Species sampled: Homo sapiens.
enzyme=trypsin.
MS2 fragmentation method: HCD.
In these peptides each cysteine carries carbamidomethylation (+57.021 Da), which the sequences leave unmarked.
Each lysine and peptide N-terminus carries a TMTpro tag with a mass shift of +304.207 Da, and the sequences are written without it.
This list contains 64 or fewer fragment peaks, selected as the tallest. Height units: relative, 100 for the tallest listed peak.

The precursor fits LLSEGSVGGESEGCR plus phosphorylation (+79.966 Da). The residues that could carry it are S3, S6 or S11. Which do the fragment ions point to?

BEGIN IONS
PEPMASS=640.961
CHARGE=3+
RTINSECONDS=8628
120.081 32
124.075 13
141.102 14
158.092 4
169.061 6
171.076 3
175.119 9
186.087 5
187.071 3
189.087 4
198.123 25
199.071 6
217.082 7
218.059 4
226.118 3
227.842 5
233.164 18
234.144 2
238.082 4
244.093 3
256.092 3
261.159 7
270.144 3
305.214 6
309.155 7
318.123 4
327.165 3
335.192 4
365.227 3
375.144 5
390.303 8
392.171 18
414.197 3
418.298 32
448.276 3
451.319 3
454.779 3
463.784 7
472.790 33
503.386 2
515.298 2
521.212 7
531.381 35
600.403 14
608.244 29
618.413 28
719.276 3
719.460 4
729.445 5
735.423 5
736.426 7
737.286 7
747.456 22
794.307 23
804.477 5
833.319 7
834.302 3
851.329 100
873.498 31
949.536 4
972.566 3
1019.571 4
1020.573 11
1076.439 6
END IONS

S6 is the site: LLSEGS[+79.9663]VGGESEGCR. Judged by b3 at 618.413, b4 at 747.456 and b5 at 804.477, the fit is to S6 and not to S3. Evidence: y5 at 608.244, y7 at 794.307 and y8 at 851.329. Fits S6. Does not fit S11.

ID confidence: 99%
Fragment matches:
175.119	y1
392.171	y3
521.212	y4
608.244	y5
737.286	y6
794.307	y7
851.329	y8
418.298	b1
531.381	b2
618.413	b3
747.456	b4
804.477	b5
158.092	y1-17
318.123	y2-17
375.144	y3-17
719.276	y6-18
833.319	y8-18
834.302	y8-17
1076.439	y11-98
600.403	b3-18
729.445	b4-18
873.498	b6-98
972.566	b7-98
390.303	a1
503.386	a2
719.460	a4
169.061	internal EG-18
187.071	internal EG
189.087	internal SE-28
199.071	internal SE-18
217.082	internal SE
218.059	internal GC
244.093	internal GGE
305.214	cleaved tag